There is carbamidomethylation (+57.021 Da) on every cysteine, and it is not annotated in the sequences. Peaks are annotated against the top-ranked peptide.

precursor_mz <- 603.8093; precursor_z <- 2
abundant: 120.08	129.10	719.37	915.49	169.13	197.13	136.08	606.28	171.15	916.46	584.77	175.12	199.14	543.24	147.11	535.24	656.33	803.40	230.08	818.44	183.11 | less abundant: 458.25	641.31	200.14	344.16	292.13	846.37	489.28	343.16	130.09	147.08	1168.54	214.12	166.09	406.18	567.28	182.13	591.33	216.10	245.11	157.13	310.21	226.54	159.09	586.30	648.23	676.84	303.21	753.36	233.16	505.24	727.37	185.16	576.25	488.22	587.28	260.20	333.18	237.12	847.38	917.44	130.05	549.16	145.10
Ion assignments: F immonium = 120.08, y7 = 719.37, y9 = 915.49, y6 = 606.28, y1 = 175.12, y5 = 535.24, y8 = 818.44, y9++ = 458.25, b3 = 292.13, internal-PVL = 310.21
Interpretation: SGFPVLAGESSR
Assignment confidence: 0.99
Mods: none
Calculated monoisotopic mass: 1205.6041 Da
Intensity explained: 29%
Backbone bonds with an ion: 6 of 11
From protein: Endonuclease MutS2 (mutS2, H9UAQ2)
Residues: 375-386
Species: Fervidobacterium pennivorans
Order not fixed by the main ion series: S1-F3, G8-S11

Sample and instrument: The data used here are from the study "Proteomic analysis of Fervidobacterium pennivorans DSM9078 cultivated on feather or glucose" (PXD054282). Sampled organism(s): Fervidobacterium pennivorans DSM 9078. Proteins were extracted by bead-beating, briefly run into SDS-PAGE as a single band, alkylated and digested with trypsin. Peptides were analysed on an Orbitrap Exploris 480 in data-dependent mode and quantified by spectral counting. Recorded for this sample: strain: DSM 9078; genome: CP003260. Digestion enzyme: trypsin. Spectra were acquired on Orbitrap Exploris 480.